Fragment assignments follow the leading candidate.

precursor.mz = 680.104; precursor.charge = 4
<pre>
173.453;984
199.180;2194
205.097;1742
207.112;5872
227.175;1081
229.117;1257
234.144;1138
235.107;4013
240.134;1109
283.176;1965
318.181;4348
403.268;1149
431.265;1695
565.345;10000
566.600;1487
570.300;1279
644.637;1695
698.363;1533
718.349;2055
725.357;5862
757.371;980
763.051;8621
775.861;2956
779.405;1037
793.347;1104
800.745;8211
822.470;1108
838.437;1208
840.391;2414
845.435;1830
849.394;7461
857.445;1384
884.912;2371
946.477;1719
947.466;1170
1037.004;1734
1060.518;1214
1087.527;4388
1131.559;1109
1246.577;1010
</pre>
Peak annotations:
565.345: y5
283.176: y5^2+
1037.004: y17^2+
1087.527: y18^2+ +T
725.357: y18^3+
763.051: y19^3+ +I
800.745: y20^3+ +L
838.437: y21^3+ +I
857.445: y22^3+ +G
205.097: b2 +FG
318.181: b3 +I
431.265: b4 +L
718.349: b18^3+
403.268: a4
199.180: int IL-28
227.175: int IL
Leading candidate: FGILITDESNRIMEFEEKPPVPR (very likely)
Calculated monoisotopic mass: 2716.3894 Da; Bond coverage: 7 of 22; Observed mass: 2716.387 Da; Residues whose order the peaks leave open: D7-K18, P19-R23

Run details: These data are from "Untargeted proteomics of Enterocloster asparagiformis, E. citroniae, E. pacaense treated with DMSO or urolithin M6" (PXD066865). Study of urolithin metabolism by gut Enterocloster species. Cultures of E. asparagiformis, E. citroniae and E. pacaense were treated with urolithin M6 or DMSO vehicle, and untargeted proteomics was used to find proteins induced by the urolithin, leading to a 10-hydroxy urolithin dehydroxylase operon (uxd). Recorded for this sample: material: cell lysate; treatment: vehicle (DMSO); time: 4 h. Proteolytic enzyme: trypsin. Measurements were performed with Orbitrap Fusion as the instrument.